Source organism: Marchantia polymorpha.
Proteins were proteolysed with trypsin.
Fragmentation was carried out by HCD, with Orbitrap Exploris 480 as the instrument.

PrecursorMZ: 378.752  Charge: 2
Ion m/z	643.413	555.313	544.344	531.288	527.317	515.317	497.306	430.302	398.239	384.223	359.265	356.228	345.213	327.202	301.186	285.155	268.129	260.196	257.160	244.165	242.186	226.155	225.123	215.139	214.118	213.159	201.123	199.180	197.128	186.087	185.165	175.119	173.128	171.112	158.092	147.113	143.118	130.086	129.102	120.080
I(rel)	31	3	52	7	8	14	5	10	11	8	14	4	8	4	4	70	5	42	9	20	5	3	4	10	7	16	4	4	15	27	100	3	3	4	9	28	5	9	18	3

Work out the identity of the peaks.
185.165 -> a2, 285.155 -> internal VNA, 544.344 -> y5, 260.196 -> y2, 643.413 -> y6, 147.113 -> y1, 186.087 -> internal NA, 129.102 -> y1-H2O, 213.159 -> b2, 359.265 -> y3, 398.239 -> b4, 430.302 -> y4, 130.086 -> y1-NH3, 158.092 -> internal NA-CO, 527.317 -> y5-NH3, 384.223 -> internal VNAV, 214.118 -> internal VN, 242.186 -> y2-H2O, 497.306 -> b5, 143.118 -> internal AV-CO, 171.112 -> internal AV, 327.202 -> b3

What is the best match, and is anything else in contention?
LVNAVLK
Chance of being right: 0.99

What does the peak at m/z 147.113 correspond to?
The signal at m/z 147.113 corresponds to y1, namely the last residue (K), charge 1+.

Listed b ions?
b2, b3, b4 and b5.